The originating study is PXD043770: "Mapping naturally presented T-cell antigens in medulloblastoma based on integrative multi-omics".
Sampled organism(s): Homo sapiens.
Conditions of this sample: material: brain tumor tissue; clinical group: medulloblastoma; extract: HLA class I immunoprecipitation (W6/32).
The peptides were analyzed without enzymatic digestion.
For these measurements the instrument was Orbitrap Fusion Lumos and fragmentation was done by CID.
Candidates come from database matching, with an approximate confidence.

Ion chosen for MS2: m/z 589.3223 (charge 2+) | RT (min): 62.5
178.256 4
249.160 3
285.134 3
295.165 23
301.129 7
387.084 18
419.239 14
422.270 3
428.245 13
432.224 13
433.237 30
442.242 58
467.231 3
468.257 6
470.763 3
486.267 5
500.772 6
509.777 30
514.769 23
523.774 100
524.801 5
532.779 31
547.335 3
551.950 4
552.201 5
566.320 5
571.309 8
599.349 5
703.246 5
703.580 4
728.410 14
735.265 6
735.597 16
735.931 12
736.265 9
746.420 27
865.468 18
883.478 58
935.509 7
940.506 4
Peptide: EISRIFHYI
Match confidence: 99%
Alternative assignments: none close
Chemical formula: C56H84N14O14
Monoisotopic mass: 1176.6291 Da
Precursor mass error: +0.8 ppm
Backbone bonds with an ion: 7 of 8
From protein: Constitutive coactivator of peroxisome proliferator-activated receptor gamma (FAM120B, Q96EK7)
Protein's organism: Homo sapiens
Precursor neutral mass: 1176.630 Da
Fragment ions: 285.134: int. FH | 295.165: y2 | 301.129: int. HY | 432.224: y3 | 433.237: b7-H2O^2+ | 442.242: b7^2+ | 468.257: y7^2+ | 486.267: b4 | 514.769: b8-H2O^2+ | 523.774: b8^2+ | 524.801: y8^2+ | 599.349: b5 | 728.410: b6-H2O | 746.420: b6 | 865.468: b7-H2O | 883.478: b7 | 935.509: y7